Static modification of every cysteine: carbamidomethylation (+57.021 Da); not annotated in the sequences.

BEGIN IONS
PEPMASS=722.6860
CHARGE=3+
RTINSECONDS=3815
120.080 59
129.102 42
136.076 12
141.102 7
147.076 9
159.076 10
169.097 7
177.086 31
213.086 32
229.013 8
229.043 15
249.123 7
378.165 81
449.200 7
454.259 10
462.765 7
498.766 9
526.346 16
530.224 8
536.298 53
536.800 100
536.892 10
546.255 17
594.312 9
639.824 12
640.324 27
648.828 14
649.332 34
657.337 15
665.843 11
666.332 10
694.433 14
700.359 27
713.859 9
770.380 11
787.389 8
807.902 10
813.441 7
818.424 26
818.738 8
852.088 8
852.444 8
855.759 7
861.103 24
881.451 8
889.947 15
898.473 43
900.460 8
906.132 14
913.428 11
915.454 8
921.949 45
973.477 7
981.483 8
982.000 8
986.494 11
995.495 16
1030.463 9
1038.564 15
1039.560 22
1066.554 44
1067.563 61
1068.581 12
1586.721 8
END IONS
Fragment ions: 177.086 is y2, 700.359 is b7, 813.441 is b8, 657.337 is b12 2+, 807.902 is b15 2+, 921.949 is b17 2+, 159.076 is y2-H2O, 120.080 is b2-H2O 2+, 648.828 is b12-NH3 2+, 913.428 is b17-NH3 2+, 530.224 is internal-PGM[Oxidation]LD
Candidate: KQATVGDINTERPGM[Oxidation]LDFTG (90%)
Precursor error: -2.8 ppm
Share of listed intensity explained: 19%
Protein match: Acyl-CoA-binding protein (DBI, P07108)
Taxon: Homo sapiens

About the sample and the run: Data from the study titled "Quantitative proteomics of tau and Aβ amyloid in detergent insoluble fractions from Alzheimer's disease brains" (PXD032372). Sample: Homo sapiens. The sample: material: frontal cortex; clinical group: Alzheimer's disease. Digested with Lys-N. Precursors were fragmented using HCD; instrument: Orbitrap Eclipse.